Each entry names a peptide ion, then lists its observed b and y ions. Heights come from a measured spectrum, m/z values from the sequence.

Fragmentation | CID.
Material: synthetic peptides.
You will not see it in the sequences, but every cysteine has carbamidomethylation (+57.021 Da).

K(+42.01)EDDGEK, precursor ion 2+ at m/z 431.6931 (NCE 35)
147.113   13.0 [y1]; 276.155   2.0 [y2]; 282.119   66.0 [y5²⁺]; 294.119   5.0 [b5²⁺]
300.155   36.0 [b2]; 333.177   48.0 [y3]; 346.640   2.0 [y6²⁺]; 415.182   24.0 [b3]
448.204   14.0 [y4]; 530.209   27.0 [b4]; 563.231   100.0 [y5]; 587.231   1.0 [b5]
692.273   21.0 [y6]; 716.273   9.0 [b6]

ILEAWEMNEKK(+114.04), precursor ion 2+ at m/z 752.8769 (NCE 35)
227.175   11.0 [b2]; 261.156   24.0 [y1]; 356.218   18.0 [b3]; 382.192   4.0 [y5²⁺]
389.251   33.0 [y2]; 427.255   24.0 [b4]; 446.713   3.0 [y6²⁺]; 518.293   16.0 [y3]
539.753   12.0 [y7²⁺]; 575.271   5.0 [y8²⁺]; 613.334   29.0 [b5]; 622.803   7.0 [b10²⁺]
632.336   49.0 [y4]; 639.793   42.0 [y9²⁺]; 696.335   51.0 [y10²⁺]; 742.377   19.0 [b6]
763.377   42.0 [y5]; 873.417   20.0 [b7]; 892.419   100.0 [y6]; 987.460   8.0 [b8]
1078.499   70.0 [y7]; 1116.503   20.0 [b9]; 1149.536   34.0 [y8]; 1244.598   18.0 [b10]
1278.578   32.0 [y9]; 1391.662   2.0 [y10]

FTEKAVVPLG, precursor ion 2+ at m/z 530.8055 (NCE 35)
189.123   1.0 [y2]; 249.123   2.0 [b2]; 286.176   71.0 [y3]; 385.245   21.0 [y4]
436.747   33.0 [b8²⁺]; 484.313   4.0 [y5]; 493.289   39.0 [b9²⁺]; 676.366   21.0 [b6]
775.435   100.0 [b7]; 812.488   5.0 [y8]

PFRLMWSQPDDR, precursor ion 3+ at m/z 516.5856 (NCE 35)
175.119   9.0 [y1]; 245.128   2.0 [b2]; 251.616   14.0 [y4²⁺]; 257.660   1.0 [b4²⁺]
290.146   31.0 [y2]; 323.181   3.0 [b5²⁺]; 359.162   2.0 [y6²⁺]; 401.230   5.0 [b3]
405.173   5.0 [y3]; 416.220   12.0 [b6²⁺]; 452.201   2.0 [y7²⁺]; 459.736   13.0 [b7²⁺]
502.226   100.0 [y4]; 523.766   6.0 [b8²⁺]; 630.284   30.0 [y5]; 645.354   13.0 [b5]
652.314   5.0 [y10²⁺]; 687.319   4.0 [b11²⁺]; 717.316   12.0 [y6]; 725.848   7.0 [y11²⁺]
831.433   12.0 [b6]; 903.396   3.0 [y7]; 918.465   6.0 [b7]; 1046.524   8.0 [b8]